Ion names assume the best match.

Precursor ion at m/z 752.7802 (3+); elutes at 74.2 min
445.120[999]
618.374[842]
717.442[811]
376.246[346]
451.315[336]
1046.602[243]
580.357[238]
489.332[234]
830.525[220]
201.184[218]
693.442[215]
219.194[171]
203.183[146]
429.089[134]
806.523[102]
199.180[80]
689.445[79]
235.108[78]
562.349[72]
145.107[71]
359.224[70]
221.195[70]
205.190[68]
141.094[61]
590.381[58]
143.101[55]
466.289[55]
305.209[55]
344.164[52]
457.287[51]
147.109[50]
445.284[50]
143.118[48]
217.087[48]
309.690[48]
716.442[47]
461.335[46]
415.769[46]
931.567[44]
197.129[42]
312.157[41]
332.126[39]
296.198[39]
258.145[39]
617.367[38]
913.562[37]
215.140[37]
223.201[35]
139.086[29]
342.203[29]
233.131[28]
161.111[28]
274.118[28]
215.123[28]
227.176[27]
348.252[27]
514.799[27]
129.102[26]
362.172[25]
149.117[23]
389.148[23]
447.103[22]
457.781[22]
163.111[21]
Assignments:
451.315: y1+ +K(itraq8)
580.357: y2+ +E
693.442: y3+ +L
806.523: y4+ +I
376.246: b1+ +(itraq8)-A
489.332: b2+ +L
618.374: b3+ +E
717.442: b4+ +V
830.525: b5+ +I
931.567: b6+ +T
1046.602: b7+ +D
562.349: y2-H2O+
913.562: b6-H2O+
348.252: a1+
461.335: a2+
590.381: a3+
689.445: a4+
197.129: int. IT-H2O
199.180: int. II-CO
215.140: int. IT
227.176: int. II
235.108: int. FS
258.145: int. SGI
342.203: int. LEV
305.209: cleaved tag
Rank 1: (itraq8)-ALEVITDFSGIILEK(itraq8) (prob. 99%)
Modified residues: an iTRAQ 8-plex tag on the N-terminus and an iTRAQ 8-plex tag on K15
Error: -2.2 ppm
Explained intensity: 58%
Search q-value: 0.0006
From protein: General transcription factor IIIC subunit 3 (Gtf3c3, D4A7Q9)
Location: 342-356
Neutral mass: 2255.319 Da
Stretches of unproven order: F8-I11

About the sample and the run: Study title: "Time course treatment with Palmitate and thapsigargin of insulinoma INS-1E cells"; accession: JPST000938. The sample analysed here came from Rattus rattus. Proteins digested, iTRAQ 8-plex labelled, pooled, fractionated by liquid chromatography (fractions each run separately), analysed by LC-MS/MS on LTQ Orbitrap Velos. The sample was digested using trypsin. Spectra were recorded on LTQ Orbitrap Velos using HCD fragmentation.